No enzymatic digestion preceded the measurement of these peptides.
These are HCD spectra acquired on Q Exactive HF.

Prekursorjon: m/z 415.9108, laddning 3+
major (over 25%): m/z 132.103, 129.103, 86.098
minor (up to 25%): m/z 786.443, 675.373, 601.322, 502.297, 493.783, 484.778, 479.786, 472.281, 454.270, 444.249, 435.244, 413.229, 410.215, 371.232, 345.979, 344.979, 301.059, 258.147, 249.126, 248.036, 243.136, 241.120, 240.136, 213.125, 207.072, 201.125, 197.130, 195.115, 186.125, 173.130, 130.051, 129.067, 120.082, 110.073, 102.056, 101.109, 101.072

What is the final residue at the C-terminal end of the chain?
The residue is leucine or isoleucine (L/I).

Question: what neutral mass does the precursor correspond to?
1244.711 Da, where the mass equals 3 times (m/z − 1.00728).

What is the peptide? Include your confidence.
1. KEITEGKTVQI (prob. 99%)

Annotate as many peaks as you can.
y1 at 132.103; b2 at 258.147; b3 at 371.232; b4 at 472.281; b5 at 601.322; b7 at 786.443; b8++ at 444.249; b9++ at 493.783; y2-NH3 at 243.136; b2-H2O at 240.136; b2-NH3 at 241.120; b4-H2O at 454.270; b8-H2O++ at 435.244; b9-H2O++ at 484.778; a1 at 101.109; internal TV-CO at 173.130; internal GK at 186.125; internal TV at 201.125; immonium L/I at 86.098; immonium Q at 101.072; immonium E at 102.056

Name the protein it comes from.
Uridine-cytidine kinase 2 (UCK2, Q9BZX2), residues 99 to 109.

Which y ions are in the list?
y1.